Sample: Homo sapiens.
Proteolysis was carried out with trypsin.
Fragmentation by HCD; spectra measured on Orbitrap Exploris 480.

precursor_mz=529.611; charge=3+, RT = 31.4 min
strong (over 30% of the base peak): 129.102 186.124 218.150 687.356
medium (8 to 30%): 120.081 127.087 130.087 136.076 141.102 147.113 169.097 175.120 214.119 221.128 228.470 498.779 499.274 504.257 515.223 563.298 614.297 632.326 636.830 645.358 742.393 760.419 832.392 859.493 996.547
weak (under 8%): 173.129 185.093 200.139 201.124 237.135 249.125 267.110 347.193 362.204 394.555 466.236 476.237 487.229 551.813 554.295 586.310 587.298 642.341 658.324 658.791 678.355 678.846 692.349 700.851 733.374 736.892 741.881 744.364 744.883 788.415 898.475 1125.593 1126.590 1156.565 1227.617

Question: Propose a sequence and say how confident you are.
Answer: NVTFEHVKGVEEAK
Assignment confidence: 0.99

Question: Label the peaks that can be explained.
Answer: 147.11 = y_1; 218.15 = y_2; 347.19 = y_3; 476.24 = y_4; 632.33 = y_6; 760.42 = y_7; 859.49 = y_8; 996.55 = y_9; 498.78 = y_9^2; 1125.59 = y_10; 563.30 = y_10^2; 636.83 = y_11^2; 687.36 = y_12^2; 736.89 = y_13^2; 214.12 = b_2; 129.10 = y_1-H2O; 130.09 = y_1-NH3; 200.14 = y_2-H2O; 201.12 = y_2-NH3; 554.30 = y_10-H2O^2; 678.36 = y_12-H2O^2; 678.85 = y_12-NH3^2; 186.12 = a_2; 221.13 = internal TF-CO; 237.14 = internal HV; 249.13 = internal TF; 267.11 = internal EH; 515.22 = internal TFEH; 120.08 = imm. F; 1126.59 = y_10 isotope